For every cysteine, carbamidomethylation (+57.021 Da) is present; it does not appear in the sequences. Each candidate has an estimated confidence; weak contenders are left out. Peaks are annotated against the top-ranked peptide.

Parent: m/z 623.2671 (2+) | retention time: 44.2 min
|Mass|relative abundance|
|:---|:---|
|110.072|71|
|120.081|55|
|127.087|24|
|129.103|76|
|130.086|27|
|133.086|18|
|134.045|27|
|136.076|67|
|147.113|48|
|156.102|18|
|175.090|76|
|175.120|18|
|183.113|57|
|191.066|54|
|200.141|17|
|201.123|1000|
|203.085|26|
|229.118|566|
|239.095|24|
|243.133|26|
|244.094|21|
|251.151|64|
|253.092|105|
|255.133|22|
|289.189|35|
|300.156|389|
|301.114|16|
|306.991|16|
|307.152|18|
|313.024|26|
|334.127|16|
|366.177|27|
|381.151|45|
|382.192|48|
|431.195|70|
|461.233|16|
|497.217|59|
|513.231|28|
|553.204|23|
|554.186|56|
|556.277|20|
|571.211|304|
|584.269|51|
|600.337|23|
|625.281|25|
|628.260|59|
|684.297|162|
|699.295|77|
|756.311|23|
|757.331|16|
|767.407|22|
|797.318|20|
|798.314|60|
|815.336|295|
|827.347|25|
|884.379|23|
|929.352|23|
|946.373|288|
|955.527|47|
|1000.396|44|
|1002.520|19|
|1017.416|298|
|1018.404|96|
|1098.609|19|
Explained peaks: 134.045 y1, 191.066 y2, 571.211 y5, 684.297 y6, 815.336 y7, 946.373 y8, 1017.416 y9, 229.118 b2, 300.156 b3, 431.195 b4, 301.114 y3-H2O, 553.204 y5-H2O, 554.186 y5-NH3, 797.318 y7-H2O, 798.314 y7-NH3, 929.352 y8-NH3, 1000.396 y9-NH3, 201.123 a2, 175.090 AM-CO internal, 203.085 AM internal, 244.094 DQ internal, 251.151 IH internal, 253.092 HD internal, 334.127 AMM internal, 366.177 IHD internal, 381.151 HDQ internal, 382.192 MIH internal, 497.217 MIHD internal, 513.231 MMIH internal, 110.072 H immonium
Leading candidate: DLAMMIHDQGD
Confidence: confident, 99%
Molecular formula: C50H80N14O19S2
Theoretical neutral mass: 1244.5166 Da
Matched intensity: 79%
Bonds covered: 7 of 10
Source protein: Syntaxin-12 (STX12, Q86Y82)
Organism: Homo sapiens
Stretches of unproven order: D1-L2, H7-Q9

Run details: Sample source (organism): Homo sapiens. Note that fragmentation was by HCD.